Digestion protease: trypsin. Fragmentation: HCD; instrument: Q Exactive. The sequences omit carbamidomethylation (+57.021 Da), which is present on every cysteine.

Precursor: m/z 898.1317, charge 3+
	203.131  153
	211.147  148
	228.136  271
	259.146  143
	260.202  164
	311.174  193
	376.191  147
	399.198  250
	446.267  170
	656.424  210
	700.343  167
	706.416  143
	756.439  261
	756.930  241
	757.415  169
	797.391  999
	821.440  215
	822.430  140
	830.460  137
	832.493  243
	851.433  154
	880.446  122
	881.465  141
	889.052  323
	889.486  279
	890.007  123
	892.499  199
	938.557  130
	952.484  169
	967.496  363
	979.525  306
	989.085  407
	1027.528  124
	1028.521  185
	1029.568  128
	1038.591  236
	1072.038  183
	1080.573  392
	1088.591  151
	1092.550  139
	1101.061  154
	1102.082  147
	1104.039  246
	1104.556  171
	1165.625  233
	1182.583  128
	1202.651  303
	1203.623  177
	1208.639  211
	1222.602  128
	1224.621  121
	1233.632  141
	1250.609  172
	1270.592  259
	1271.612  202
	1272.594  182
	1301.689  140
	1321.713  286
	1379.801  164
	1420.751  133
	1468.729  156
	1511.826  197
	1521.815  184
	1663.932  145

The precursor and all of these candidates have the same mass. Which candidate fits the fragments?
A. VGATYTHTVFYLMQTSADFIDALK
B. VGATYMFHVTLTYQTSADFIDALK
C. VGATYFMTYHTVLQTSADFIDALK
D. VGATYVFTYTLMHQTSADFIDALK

C, i.e. VGATYFMTYHTVLQTSADFIDALK. Matched fragment ions of the b and y series: 10 for A, 10 for B, 15 for C and 10 for D.

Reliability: 99%
Peak labels: 228.136 -> b3; 260.202 -> y2; 311.174 -> b4-H2O; 376.191 -> internal DFI; 446.267 -> y4; 706.416 -> y6; 821.440 -> y7; 892.499 -> y8; 979.525 -> y9; 1027.528 -> y18 2+; 1080.573 -> y10; 1092.550 -> y19-NH3 2+; 1101.061 -> y19 2+; 1182.583 -> y20 2+; 1208.639 -> y11; 1224.621 -> y21-NH3 2+; 1272.594 -> b11; 1321.713 -> y12; 1420.751 -> y13; 1521.815 -> y14